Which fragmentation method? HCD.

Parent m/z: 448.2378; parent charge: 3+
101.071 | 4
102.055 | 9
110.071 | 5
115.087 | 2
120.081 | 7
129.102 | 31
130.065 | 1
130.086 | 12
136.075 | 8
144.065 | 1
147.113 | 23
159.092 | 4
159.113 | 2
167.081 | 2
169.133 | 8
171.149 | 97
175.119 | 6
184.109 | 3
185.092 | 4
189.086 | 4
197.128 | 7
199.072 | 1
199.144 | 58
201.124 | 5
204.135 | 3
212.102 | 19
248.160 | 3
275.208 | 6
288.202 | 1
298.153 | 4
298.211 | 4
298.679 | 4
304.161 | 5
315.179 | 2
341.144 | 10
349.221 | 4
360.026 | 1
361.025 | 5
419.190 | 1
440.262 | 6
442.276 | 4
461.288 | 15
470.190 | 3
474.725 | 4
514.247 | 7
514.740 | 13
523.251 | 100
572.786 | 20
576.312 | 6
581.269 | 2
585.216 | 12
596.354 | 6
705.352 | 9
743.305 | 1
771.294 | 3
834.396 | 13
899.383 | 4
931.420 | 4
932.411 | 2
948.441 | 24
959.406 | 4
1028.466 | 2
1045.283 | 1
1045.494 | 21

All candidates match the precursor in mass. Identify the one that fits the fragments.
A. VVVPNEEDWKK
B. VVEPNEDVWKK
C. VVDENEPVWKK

The answer is A, VVVPNEEDWKK.

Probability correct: 99%
Marked peaks:
147.113,y1
275.208,y2
461.288,y3
576.312,y4
705.352,y5
834.396,y6
948.441,y7
474.725,y7^2+
1045.494,y8
523.251,y8^2+
572.786,y9^2+
199.144,b2
298.211,b3
129.102,y1-H2O
130.086,y1-NH3
931.420,y7-NH3
1028.466,y8-NH3
514.247,y8-H2O^2+
514.740,y8-NH3^2+
171.149,a2
169.133,int. VP-CO
184.109,int. PN-CO
197.128,int. VP
212.102,int. PN
315.179,int. WK
341.144,int. PNE
470.190,int. PNEE
585.216,int. PNEED
771.294,int. PNEEDW
102.055,immonium E
159.092,immonium W